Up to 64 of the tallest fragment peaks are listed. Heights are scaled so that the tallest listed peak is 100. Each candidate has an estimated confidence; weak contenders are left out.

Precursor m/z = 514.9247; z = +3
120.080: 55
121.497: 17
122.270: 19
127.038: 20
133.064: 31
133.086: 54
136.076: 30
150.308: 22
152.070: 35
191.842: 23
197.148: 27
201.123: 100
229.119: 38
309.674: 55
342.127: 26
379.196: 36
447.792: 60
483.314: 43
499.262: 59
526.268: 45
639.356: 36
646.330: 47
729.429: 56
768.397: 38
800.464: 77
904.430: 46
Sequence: LRDGGFEEIFMTK [99%]
Modifications: none; Elemental formula: C69H107N17O21S; Precursor error: -1.6 ppm; Intensity explained: 29%; Observed mass: 1541.752 Da; Stretches of unproven order: L1-G5, M11-K13
Labelled peaks: 499.262 = b5, 120.080 = imm. F, 646.330 = b6, 526.268 = y4, 768.397 = y6, 379.196 = y3, 639.356 = y5

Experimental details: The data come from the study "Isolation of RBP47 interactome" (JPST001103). This one is from Arabidopsis thaliana. Conditions of this sample: material: leaf; extract: anti-GFP immunoprecipitate, on-bead tryptic digest. Enzyme used for proteolysis: trypsin. Instrument for these spectra: LTQ Orbitrap.